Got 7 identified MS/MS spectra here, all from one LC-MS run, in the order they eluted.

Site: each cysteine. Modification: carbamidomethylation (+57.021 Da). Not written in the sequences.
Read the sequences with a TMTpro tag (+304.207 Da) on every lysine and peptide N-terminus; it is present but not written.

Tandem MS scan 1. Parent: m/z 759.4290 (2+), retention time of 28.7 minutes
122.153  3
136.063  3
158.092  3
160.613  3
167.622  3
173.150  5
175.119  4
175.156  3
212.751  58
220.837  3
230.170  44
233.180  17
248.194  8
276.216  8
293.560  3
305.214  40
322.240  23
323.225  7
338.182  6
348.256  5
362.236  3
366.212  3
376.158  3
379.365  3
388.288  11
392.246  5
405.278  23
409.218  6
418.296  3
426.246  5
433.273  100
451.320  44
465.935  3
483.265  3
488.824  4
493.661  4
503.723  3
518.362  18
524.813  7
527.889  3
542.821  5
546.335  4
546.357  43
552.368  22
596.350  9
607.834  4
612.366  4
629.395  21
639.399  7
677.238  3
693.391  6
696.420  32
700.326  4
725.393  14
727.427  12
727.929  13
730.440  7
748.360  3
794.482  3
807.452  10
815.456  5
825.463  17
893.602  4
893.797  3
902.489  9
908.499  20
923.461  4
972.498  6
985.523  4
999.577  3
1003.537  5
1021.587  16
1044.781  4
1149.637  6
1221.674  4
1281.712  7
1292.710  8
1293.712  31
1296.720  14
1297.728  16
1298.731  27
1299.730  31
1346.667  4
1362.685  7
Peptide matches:
  QLM(+15.99)EGSTK | secure, 99%
Labelled peaks: tag ion at 305.214, a1 at 405.278, b1 at 433.273, y1 at 451.320, a2 at 518.362, b2 at 546.357, y2 at 552.368, b3-CH4SO at 629.395, y3 at 639.399, b3 at 693.391, y4 at 696.420, parent-CH4SO(2+) at 727.427, parent-CH4SO(2+)+i at 727.929, y5-H2O at 807.452, b5-CH4SO at 815.456, y5 at 825.463, b6-CH4SO at 902.489, y6-CH4SO at 908.499, y6 at 972.498, b7-CH4SO at 1003.537, y7-CH4SO at 1021.587
Likely interfering peptide: SVSTDELGPPGR, 2+, precursor 759.91. Ions: y1 at 175.119, y4 at 426.246, y5 at 483.265, y6 at 596.350, y7 at 725.393, b6 at 923.461

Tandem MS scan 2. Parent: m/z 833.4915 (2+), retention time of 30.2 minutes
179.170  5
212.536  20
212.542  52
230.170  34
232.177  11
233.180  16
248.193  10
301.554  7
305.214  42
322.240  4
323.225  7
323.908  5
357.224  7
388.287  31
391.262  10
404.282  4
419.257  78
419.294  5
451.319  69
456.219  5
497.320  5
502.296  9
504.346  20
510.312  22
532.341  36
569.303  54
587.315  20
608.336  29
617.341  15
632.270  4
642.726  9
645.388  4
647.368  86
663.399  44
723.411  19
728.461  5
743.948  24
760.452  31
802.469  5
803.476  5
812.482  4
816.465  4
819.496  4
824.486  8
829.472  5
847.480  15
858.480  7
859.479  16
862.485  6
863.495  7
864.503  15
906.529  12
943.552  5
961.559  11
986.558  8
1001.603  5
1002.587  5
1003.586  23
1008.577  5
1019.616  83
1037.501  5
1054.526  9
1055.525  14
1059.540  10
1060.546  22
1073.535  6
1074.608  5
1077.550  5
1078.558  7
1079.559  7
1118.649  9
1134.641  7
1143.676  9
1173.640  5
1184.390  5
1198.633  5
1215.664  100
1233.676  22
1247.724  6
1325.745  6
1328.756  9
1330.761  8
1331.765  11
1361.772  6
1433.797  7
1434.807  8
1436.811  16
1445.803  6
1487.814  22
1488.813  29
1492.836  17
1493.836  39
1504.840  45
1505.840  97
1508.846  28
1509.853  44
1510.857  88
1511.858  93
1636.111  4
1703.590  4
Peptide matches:
  NLDISRPDK | secure, 99%
Labelled peaks: tag ion at 305.214, internal-ISR at 357.224, a1 at 391.262, b1 at 419.257, y1 at 451.319, internal-SRPD at 456.219, b6(2+) at 502.296, a2 at 504.346, y6(2+) at 510.312, b2 at 532.341, b8(2+) at 608.336, y3-H2O at 645.388, b3 at 647.368, y3 at 663.399, b4 at 760.452, y4-NH3 at 802.469, y4-NH3+i at 803.476, y4 at 819.496, parent-H2O(2+) at 824.486, b5-H2O at 829.472, b5 at 847.480, y5 at 906.529, b6-NH3 at 986.558, y6-H2O at 1001.603, y6-NH3 at 1002.587, b6 at 1003.586, y6 at 1019.616, y7 at 1134.641, b8-NH3 at 1198.633, b8 at 1215.664, y8 at 1247.724

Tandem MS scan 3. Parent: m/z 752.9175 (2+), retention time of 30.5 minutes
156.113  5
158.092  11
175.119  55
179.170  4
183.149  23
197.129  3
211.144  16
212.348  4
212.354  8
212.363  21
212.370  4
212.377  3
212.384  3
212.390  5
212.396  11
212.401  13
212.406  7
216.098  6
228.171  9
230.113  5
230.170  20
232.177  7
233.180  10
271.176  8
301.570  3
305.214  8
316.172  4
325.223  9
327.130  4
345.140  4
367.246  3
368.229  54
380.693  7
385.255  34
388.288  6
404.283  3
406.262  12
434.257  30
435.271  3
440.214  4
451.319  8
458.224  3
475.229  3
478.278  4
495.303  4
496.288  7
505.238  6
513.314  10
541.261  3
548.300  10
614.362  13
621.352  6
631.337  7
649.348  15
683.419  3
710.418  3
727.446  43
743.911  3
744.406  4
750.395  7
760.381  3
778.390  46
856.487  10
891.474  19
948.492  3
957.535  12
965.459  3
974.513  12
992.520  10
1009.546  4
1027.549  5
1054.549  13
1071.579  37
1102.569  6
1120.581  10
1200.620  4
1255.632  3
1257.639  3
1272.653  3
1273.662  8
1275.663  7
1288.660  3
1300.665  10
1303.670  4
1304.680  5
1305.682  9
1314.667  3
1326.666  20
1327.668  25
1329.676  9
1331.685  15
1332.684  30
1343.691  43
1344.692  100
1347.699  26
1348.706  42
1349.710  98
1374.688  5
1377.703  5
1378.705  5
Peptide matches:
  ENTELTQPLR | secure, 99%
Labelled peaks: y1-NH3 at 158.092, y1 at 175.119, y2-NH3 at 271.176, tag ion at 305.214, internal-NTE-H2O at 327.130, internal-NTE at 345.140, y3-H2O at 367.246, y3-NH3 at 368.229, y3 at 385.255, a1 at 406.262, b1 at 434.257, internal-NTEL at 458.224, y4-H2O at 495.303, y4-NH3 at 496.288, y4 at 513.314, b2 at 548.300, y5 at 614.362, a3 at 621.352, b3-H2O at 631.337, b3 at 649.348, y6-NH3 at 710.418, y6 at 727.446, parent-H2O(2+) at 743.911, parent-NH3(2+) at 744.406, a4 at 750.395, b4-H2O at 760.381, b4 at 778.390, y7 at 856.487, b5 at 891.474, y8 at 957.535, b6-H2O at 974.513, b6 at 992.520, y9-NH3 at 1054.549, y9 at 1071.579, b7-H2O at 1102.569, b7 at 1120.581

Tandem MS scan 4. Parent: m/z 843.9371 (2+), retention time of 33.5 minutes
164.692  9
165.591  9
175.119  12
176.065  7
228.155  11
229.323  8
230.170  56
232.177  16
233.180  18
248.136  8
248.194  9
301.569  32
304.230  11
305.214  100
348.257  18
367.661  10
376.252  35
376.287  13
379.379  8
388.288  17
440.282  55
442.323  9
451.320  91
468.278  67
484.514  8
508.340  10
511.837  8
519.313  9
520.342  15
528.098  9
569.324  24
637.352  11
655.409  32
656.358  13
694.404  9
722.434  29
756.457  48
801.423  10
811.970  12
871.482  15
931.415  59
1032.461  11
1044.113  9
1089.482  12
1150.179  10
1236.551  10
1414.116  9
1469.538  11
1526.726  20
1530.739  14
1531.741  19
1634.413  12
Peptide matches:
  YTSCDTGFK | secure, 99%
Labelled peaks: tag ion at 305.214, a1 at 440.282, y1 at 451.320, b1 at 468.278, b2 at 569.324, y3 at 655.409, b3 at 656.358, y4 at 756.457, y5 at 871.482, b5 at 931.415, b6 at 1032.461, b7 at 1089.482, b8 at 1236.551

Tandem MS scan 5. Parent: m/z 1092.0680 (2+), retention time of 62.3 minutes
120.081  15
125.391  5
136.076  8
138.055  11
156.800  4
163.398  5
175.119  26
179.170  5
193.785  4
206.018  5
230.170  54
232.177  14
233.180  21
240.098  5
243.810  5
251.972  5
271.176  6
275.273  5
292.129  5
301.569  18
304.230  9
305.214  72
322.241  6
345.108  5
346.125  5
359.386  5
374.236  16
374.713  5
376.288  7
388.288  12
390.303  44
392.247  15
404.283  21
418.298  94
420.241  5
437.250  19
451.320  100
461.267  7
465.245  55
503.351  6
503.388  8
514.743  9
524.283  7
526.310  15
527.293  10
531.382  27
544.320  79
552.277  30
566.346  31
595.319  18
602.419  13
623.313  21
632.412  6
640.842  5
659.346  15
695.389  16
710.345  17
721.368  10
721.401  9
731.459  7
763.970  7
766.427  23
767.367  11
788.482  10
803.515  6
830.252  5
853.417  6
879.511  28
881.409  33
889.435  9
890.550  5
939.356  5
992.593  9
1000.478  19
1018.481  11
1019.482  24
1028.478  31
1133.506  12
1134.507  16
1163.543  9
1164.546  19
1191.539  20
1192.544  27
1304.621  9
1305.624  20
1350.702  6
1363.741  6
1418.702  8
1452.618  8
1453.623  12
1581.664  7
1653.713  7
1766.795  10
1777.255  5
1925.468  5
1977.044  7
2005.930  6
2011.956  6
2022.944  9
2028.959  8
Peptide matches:
  CSASGNFYILAEDK | secure, 99%
Labelled peaks: imm F at 120.081, imm Y at 136.076, tag ion at 305.214, a1 at 437.250, y1 at 451.320, b1 at 465.245, a2 at 524.283, b2 at 552.277, y2 at 566.346, a3 at 595.319, b3 at 623.313, y3 at 695.389, b4 at 710.345, y4 at 766.427, b5 at 767.367, a6 at 853.417, y5 at 879.511, b6 at 881.409, y6 at 992.593, a7 at 1000.478, b7 at 1028.478, a8 at 1163.543, b8 at 1191.539, b8+i at 1192.544, b9 at 1304.621

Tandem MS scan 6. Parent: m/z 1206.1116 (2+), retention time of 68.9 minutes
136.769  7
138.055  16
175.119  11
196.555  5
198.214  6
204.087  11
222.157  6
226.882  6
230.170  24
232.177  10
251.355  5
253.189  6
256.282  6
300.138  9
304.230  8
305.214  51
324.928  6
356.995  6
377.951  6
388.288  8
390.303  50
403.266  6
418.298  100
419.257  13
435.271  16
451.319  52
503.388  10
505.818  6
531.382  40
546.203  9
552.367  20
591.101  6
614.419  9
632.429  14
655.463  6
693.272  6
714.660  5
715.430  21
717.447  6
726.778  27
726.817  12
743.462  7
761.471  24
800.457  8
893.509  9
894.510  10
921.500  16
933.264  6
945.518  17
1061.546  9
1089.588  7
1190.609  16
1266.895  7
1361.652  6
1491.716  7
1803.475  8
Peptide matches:
  LLTECPAMMDTEYTK | secure, 99%
Labelled peaks: internal-PAM at 300.138, tag ion at 305.214, a1 at 390.303, b1 at 418.298, y1 at 451.319, a2 at 503.388, b2 at 531.382, internal-PAMMD at 546.203, y2 at 552.367, b3-H2O at 614.419, b3 at 632.429, y3 at 715.430, b4-H2O at 743.462, b4 at 761.471, a5 at 893.509, a5+i at 894.510, b5 at 921.500, y5 at 945.518, b7 at 1089.588

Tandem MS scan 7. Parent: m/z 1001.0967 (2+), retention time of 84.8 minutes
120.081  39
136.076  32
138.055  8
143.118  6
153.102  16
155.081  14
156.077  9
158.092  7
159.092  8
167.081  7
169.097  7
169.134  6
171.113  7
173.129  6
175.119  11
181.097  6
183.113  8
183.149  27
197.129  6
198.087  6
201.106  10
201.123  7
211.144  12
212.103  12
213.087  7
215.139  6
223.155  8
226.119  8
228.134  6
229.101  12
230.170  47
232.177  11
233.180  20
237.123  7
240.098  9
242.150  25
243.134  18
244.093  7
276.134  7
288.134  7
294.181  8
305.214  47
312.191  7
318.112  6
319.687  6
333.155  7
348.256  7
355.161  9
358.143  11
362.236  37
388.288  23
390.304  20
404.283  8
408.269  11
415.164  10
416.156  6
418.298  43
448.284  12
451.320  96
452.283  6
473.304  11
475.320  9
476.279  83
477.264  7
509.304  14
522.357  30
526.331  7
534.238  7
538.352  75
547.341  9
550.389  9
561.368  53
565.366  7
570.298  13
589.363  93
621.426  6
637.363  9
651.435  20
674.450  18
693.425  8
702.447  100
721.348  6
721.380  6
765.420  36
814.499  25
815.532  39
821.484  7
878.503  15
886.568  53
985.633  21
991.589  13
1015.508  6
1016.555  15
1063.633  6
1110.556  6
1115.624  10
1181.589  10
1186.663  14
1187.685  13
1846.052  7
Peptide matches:
  GNIILAVSDYISK | secure, 99%
Labelled peaks: imm Y at 136.076, internal-AV-CO at 143.118, internal-AV at 171.113, internal-IS-CO at 173.129, internal-IS-H2O at 183.113, internal-IS at 201.123, internal-NI at 228.134, tag ion at 305.214, b1 at 362.236, a2 at 448.284, y1 at 451.320, b2 at 476.279, y2 at 538.352, a3 at 561.368, b3 at 589.363, y3 at 651.435, a4 at 674.450, b4 at 702.447, y4 at 814.499, b5 at 815.532, b6 at 886.568, b7 at 985.633, y6 at 1016.555, y7 at 1115.624, y8 at 1186.663, b9 at 1187.685

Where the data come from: Sample from Rattus norvegicus. Experimental condition: material: whole brain. The protein sample was treated with trypsin for digestion. MS instrument: Orbitrap Fusion | fragmentation: HCD.